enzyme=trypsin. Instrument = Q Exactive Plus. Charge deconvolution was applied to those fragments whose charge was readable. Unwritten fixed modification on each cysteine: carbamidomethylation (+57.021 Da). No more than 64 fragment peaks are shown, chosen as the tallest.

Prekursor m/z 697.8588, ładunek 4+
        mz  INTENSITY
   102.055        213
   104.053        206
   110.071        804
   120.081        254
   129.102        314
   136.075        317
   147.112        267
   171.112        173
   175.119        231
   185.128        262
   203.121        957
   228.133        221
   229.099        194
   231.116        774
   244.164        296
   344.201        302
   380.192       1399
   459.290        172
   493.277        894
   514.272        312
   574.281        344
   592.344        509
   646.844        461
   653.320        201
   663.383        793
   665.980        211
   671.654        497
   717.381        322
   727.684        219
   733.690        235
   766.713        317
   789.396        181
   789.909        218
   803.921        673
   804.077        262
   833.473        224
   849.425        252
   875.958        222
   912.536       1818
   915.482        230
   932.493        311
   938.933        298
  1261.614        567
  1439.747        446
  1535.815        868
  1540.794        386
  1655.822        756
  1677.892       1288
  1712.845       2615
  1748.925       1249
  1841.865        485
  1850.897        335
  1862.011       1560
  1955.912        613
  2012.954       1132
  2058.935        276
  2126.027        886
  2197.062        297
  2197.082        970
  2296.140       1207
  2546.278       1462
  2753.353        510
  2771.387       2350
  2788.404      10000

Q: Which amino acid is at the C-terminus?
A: Arginine, R.

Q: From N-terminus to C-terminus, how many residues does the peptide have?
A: Residues: 25.

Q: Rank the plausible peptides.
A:
1. [Acetyl]-SIHIVALGNEGDTFHQDNRPSGLIR [99%]

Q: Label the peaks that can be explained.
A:
102.055 a1
110.071 H immonium
120.081 F immonium
171.112 internal VA
175.119 y1
185.128 internal AL
380.192 b3
493.277 b4
514.272 y13+++
592.344 b5
646.844 y11++
663.383 b6
671.654 y18+++
849.425 y23+++
912.536 y8
1439.747 y12
1540.794 y13
1655.822 y14
1712.845 y15
1955.912 y17
2012.954 y18
2126.027 y19
2197.082 y20
2296.140 y21
2546.278 y23
2788.404 p

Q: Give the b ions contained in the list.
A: b3, b4, b5 and b6.

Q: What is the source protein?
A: Rho-related BTB domain-containing protein 3 (RHOBTB3, O94955), residues 2 to 26.

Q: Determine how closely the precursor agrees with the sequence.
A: Taking 697.8586 as the calculated m/z, the error equals +0.3 ppm.

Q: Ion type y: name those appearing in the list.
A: y1, y8, y11, y12, y13, y14, y15, y17, y18, y19, y20, y21 and y23.